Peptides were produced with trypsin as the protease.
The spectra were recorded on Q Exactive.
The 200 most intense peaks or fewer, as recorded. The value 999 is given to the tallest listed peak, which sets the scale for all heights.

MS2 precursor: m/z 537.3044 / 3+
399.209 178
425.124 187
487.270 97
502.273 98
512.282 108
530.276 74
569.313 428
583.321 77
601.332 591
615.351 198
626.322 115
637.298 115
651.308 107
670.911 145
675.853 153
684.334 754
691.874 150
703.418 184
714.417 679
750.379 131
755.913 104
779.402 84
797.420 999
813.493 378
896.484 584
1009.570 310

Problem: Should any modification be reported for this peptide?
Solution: The answer is no.

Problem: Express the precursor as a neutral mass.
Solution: 1608.891 Da, found by subtracting 1.00728 from the m/z and multiplying the difference by 3.

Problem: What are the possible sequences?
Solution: VKGSSAALVLDGHDLK
Probability: 99%

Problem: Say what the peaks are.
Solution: y4 512.282, y5 569.313, y6 684.334, y7 797.420, y7^2+ 399.209, y8 896.484, y9 1009.570, y14^2+ 691.874, y15^2+ 755.913, b7 601.332, b8 714.417, b9 813.493, b14^2+ 675.853, y7-H2O 779.402, b7-H2O 583.321

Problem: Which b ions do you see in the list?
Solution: b7, b8, b9 and b14.

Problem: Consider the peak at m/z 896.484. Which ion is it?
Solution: The peak at m/z 896.484 is assigned to y8, which represents the last 8 residues (VLDGHDLK), charge 1+.

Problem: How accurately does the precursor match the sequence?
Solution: m/z (calc) = 537.3018; error = +4.9 ppm.

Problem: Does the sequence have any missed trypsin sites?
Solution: 1, after K2.